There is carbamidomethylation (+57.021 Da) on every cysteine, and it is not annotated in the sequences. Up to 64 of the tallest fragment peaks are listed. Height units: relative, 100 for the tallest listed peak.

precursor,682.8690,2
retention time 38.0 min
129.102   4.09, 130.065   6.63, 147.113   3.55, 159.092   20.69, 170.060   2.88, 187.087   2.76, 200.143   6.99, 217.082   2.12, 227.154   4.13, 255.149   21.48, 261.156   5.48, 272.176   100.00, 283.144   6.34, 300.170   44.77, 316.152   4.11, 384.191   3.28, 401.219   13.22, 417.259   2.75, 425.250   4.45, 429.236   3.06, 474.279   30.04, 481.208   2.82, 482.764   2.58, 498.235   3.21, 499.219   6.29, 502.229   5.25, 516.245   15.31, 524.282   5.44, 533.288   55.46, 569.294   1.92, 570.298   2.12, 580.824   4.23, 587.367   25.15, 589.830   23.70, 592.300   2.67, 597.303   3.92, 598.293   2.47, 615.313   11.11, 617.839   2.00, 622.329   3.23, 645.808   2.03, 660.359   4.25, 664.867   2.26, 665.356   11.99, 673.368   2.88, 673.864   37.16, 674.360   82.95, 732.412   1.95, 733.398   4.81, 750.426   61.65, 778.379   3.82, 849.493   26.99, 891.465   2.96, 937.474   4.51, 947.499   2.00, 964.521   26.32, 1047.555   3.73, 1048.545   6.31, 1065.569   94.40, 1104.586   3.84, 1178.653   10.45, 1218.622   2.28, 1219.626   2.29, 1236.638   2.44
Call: WLTDVYLGRNK (very high)
Calculated monoisotopic mass: 1363.7248 Da
Precursor error: -1.0 ppm
Measured neutral mass: 1363.723 Da
Residues whose order the peaks leave open: none
Interpreted peaks: 147.11 = y1; 261.16 = y2; 417.26 = y3; 474.28 = y4; 587.37 = y5; 750.43 = y6; 849.49 = y7; 425.25 = y7(2+); 964.52 = y8; 482.76 = y8(2+); 1065.57 = y9; 533.29 = y9(2+); 1178.65 = y10; 589.83 = y10(2+); 300.17 = b2; 401.22 = b3; 516.25 = b4; 615.31 = b5; 778.38 = b6; 891.47 = b7; 1104.59 = b9; 1218.62 = b10; 129.10 = y1-H2O; 733.40 = y6-NH3; 947.50 = y8-NH3; 1047.56 = y9-H2O; 1048.55 = y9-NH3; 524.28 = y9-H2O(2+); 580.82 = y10-H2O(2+); 498.24 = b4-H2O; 597.30 = b5-H2O; 272.18 = a2; 673.86 = prec-H2O(2+); 674.36 = prec-NH3(2+); 217.08 = int(TD); 316.15 = int(TDV); 429.24 = int(LTDV); 159.09 = imm(W); 1219.63 = b10 13C

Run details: Experimental condition: run type: standard. Fragmented by HCD. The peptides are synthetic standards.